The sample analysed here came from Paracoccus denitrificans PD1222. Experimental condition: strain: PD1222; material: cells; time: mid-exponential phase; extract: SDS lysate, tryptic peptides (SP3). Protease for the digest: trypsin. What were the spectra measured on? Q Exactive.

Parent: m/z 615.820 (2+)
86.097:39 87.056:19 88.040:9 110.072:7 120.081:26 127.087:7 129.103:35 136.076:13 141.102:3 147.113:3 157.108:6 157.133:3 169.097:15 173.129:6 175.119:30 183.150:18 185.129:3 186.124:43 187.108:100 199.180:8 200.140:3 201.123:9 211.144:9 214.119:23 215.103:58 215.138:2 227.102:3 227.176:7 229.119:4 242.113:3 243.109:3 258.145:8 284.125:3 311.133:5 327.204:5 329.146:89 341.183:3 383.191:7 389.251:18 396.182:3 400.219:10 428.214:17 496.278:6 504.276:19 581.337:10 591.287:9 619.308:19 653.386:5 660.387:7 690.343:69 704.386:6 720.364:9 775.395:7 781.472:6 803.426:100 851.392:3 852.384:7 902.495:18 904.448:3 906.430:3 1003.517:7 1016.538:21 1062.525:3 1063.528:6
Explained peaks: 175.119 = y1; 389.251 = y3; 504.276 = y4; 619.308 = y5; 690.343 = y6; 803.426 = y7; 902.495 = y8; 1016.538 = y9; 215.103 = b2; 329.146 = b3; 428.214 = b4; 157.108 = y1-H2O; 311.133 = b3-H2O; 88.040 = a1; 187.108 = a2; 400.219 = a4; 157.133 = internal LA-CO; 185.129 = internal LA; 186.124 = internal VN-CO; 214.119 = internal VN; 215.138 = internal TI; 327.204 = internal NVL; 86.097 = L/I immonium; 87.056 = N immonium
First choice: DVNVLADDTIR, confident, 99%
Molecular formula: C51H87N15O20
Calculated monoisotopic mass: 1229.6252 Da
Share of listed intensity explained: 71%
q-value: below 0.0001
Protein's organism: Paracoccus denitrificans